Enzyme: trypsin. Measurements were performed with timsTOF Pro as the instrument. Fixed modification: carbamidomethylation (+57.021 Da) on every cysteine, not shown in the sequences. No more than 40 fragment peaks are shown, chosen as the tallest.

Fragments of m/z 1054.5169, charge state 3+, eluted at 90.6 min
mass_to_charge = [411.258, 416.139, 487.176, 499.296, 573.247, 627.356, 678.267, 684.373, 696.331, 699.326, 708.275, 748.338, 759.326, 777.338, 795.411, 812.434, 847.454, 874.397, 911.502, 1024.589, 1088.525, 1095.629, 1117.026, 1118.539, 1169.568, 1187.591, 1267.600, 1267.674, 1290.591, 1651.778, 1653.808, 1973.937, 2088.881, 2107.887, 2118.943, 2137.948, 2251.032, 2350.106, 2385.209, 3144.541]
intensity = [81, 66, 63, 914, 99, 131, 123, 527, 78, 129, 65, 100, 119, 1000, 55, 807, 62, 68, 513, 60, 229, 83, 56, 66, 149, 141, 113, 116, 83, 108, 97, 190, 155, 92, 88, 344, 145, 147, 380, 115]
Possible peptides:
#1 VGSEAEGFPLTVSDYVGDAGDALVQGQPNLR: very likely, 90%
Calculated monoisotopic mass: 3160.5313 Da; Error: -0.8 ppm; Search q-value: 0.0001; Order taken from the database: V1-E6, G7-F8, L10-T11, S13-V16, G17-A19, G20-D21, P28-R31
Peak annotations:
411.26,PLTV internal
499.30,y4
573.25,b6
627.36,y5
684.37,y6
759.33,b8-18
777.34,b8
795.41,y7-17
812.43,y7
874.40,b9
911.50,y8
1024.59,y9
1088.53,b11
1095.63,y10
1169.57,b12-18
1187.59,b12
1267.67,y12
1651.78,b16
2137.95,b22
2251.03,b23
2350.11,b24
2385.21,y23